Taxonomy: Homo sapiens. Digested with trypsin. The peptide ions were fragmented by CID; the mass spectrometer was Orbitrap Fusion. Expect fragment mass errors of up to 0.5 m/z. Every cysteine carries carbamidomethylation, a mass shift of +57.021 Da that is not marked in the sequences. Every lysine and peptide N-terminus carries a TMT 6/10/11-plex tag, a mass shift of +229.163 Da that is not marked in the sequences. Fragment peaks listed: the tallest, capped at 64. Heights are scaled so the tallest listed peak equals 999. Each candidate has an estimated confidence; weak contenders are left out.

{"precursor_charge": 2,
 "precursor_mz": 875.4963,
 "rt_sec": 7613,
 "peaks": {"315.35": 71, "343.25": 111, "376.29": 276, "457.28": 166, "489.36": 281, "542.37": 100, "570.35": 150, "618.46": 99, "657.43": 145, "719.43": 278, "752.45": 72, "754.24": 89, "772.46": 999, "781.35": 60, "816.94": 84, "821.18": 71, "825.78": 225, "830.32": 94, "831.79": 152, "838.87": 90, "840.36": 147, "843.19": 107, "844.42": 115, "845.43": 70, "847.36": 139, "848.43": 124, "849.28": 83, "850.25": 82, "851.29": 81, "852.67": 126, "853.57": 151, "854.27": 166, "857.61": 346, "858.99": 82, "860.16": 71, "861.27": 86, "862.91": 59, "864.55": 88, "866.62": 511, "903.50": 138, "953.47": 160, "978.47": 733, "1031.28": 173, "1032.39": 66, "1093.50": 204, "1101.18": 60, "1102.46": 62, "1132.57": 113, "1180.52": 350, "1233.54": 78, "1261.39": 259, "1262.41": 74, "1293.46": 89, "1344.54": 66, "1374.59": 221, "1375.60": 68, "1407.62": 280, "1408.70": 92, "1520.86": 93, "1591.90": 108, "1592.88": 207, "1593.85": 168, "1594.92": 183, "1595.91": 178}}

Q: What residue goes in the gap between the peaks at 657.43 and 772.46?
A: That is a gap of 115.03, so it matches aspartate (D) (residue mass 115.03).

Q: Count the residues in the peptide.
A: 11 residues.

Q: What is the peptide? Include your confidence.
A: INLSDMQTEIK
Chance of being right: 0.99

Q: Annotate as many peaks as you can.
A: 772.46 [b5], 978.47 [y6], 866.62 [p-H2O++], 1180.52 [y8], 489.36 [y2], 1407.62 [y10], 719.43 [y4], 376.29 [y1], 1374.59 [b10], 1093.50 [y7], 457.28 [b2], 570.35 [b3], 657.43 [b4], 847.36 [y5], 903.50 [b6], 1132.57 [b8], 343.25 [b1], 542.37 [a3], 618.46 [y3], 1408.70 [y10 isotope], 1233.54 [a9], 315.35 [a1], 1375.60 [b10 isotope]

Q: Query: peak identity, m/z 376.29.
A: The peak at m/z 376.29 comes from y1, that is, the last residue (K), charge 1+.